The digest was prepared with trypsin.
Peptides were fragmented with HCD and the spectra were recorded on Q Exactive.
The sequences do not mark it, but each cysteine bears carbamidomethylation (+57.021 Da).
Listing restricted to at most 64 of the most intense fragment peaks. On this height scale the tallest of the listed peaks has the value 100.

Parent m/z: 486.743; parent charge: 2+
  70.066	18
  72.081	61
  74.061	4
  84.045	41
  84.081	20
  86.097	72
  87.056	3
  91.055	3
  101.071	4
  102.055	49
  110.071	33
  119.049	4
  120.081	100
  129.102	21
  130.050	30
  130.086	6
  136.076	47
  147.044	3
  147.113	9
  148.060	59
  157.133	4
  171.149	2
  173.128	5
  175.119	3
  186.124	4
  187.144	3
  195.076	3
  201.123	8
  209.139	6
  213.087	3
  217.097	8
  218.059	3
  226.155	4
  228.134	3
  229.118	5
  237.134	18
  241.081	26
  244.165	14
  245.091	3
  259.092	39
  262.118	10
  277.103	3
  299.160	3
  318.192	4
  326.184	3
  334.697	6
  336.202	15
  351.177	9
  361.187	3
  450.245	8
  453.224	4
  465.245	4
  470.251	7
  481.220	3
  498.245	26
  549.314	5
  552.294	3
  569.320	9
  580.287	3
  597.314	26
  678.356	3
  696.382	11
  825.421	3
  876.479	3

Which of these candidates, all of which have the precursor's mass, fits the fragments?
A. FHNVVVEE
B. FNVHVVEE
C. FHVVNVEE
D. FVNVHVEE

B, FNVHVVEE.

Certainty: 99%
Annotation: 72.081 [imm V]; 84.045 [imm E-H2O]; 87.056 [imm N]; 102.055 [imm E]; 110.071 [imm H]; 120.081 [imm F]; 130.050 [y1-H2O]; 148.060 [y1]; 201.123 [internal-VE-CO]; 209.139 [internal-VH-CO]; 229.118 [internal-VE]; 237.134 [internal-VH]; 245.091 [b2-NH3]; 259.092 [y2-H2O]; 262.118 [b2]; 277.103 [y2]; 299.160 [b5++]; 336.202 [internal-VHV]; 351.177 [internal-NVH]; 361.187 [b3]; 450.245 [internal-NVHV]; 465.245 [internal-HVVE]; 470.251 [a4]; 481.220 [b4-NH3]; 498.245 [b4]; 569.320 [a5]; 580.287 [b5-NH3]; 597.314 [b5]; 696.382 [b6]; 825.421 [b7]